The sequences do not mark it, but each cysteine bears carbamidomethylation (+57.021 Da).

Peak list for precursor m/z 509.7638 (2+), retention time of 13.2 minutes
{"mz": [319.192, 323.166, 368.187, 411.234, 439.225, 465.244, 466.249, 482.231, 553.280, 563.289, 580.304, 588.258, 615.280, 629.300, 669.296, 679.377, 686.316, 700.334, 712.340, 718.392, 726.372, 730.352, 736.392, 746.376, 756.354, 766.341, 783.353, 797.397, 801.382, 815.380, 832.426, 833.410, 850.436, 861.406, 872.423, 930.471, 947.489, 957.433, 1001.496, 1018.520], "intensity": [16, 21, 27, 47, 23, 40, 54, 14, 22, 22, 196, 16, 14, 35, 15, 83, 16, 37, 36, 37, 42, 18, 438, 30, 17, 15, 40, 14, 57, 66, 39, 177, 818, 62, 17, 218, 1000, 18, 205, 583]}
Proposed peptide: APNGVNFTAK
Confidence: almost certain, 99%
PTMs: none
Molecular formula: C45H71N13O14
Calculated mass: 1017.5243 Da
Precursor mass error: -11.1 ppm
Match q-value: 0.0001
From protein: Mitochondrial outer membrane protein porin (PDIGIT_LOCUS11759, A0A9W4XNQ1)
Residues: 50-59
Organism: Periconia digitata
Neutral mass: 1017.513 Da
Residues the ladder does not order: N6-F7
What each peak is: [(319.192, "y(3)"), (368.187, "internal-PNGV"), (411.234, "a(5)"), (439.225, "b(5)"), (465.244, "y(9)-18^2"), (482.231, "internal-PNGVN"), (580.304, "y(5)"), (629.300, "internal-PNGVNF"), (679.377, "y(6)"), (700.334, "b(7)"), (718.392, "y(7)-18"), (736.392, "y(7)"), (801.382, "b(8)"), (832.426, "y(8)-18"), (833.410, "y(8)-17"), (850.436, "y(8)"), (872.423, "b(9)"), (930.471, "y(9)-17"), (947.489, "y(9)"), (1018.520, "precursor")]

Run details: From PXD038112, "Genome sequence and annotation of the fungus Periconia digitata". Sample origin: Periconia digitata. Recorded for this sample: strain: Y3 (CNCM I-4278); material: mycelium. Protease used: trypsin. MS instrument: timsTOF Pro.